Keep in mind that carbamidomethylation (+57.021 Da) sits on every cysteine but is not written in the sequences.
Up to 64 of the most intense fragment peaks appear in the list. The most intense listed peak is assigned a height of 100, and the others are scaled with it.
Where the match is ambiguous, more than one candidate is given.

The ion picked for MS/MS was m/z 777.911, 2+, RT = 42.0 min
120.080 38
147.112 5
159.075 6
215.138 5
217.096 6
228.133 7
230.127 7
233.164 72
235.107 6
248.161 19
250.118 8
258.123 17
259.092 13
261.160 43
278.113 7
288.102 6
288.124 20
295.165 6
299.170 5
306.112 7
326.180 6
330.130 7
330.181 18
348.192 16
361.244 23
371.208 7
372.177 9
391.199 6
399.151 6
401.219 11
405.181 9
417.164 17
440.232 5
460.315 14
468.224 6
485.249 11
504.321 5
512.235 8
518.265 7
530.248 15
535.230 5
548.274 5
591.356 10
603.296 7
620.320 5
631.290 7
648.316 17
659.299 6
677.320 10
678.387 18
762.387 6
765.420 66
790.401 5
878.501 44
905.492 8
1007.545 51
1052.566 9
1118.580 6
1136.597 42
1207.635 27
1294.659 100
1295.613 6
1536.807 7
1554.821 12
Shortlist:
1) LFSAEEISSMVLTK	99%
Mods: none
Molecular formula: C69H115N15O23S
Explained intensity: 76%
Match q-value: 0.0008
Protein's organism: Schistosoma haematobium
Order not shown by the fragments: L1-F2
Peak identities: 147.112 y1 +K, 248.161 y2 +T, 361.244 y3 +L, 460.315 y4 +V, 591.356 y5 +M, 678.387 y6 +S, 765.420 y7 +S, 878.501 y8 +I, 1007.545 y9 +E, 1136.597 y10 +E, 1207.635 y11 +A, 1294.659 y12 +S, 261.160 b2 +LF, 348.192 b3 +S, 548.274 b5 +AE, 677.320 b6 +E, 790.401 b7 +I, 1118.580 y10-H2O, 330.181 b3-H2O, 401.219 b4-H2O, 659.299 b6-H2O, 233.164 a2, 1554.821 precursor, 159.075 internal-SA, 215.138 internal-LT, 217.096 internal-FS-H2O, 235.107 internal-FS, 259.092 internal-EE, 288.102 internal-SSM-H2O, 306.112 internal-SSM, 330.130 internal-AEE, 372.177 internal-EEI, 405.181 internal-SSMV, 417.164 internal-SAEE, 120.080 F immonium

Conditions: The sample originates from Schistosoma haematobium. The peptides result from digestion with trypsin. Instrument = TripleTOF 5600.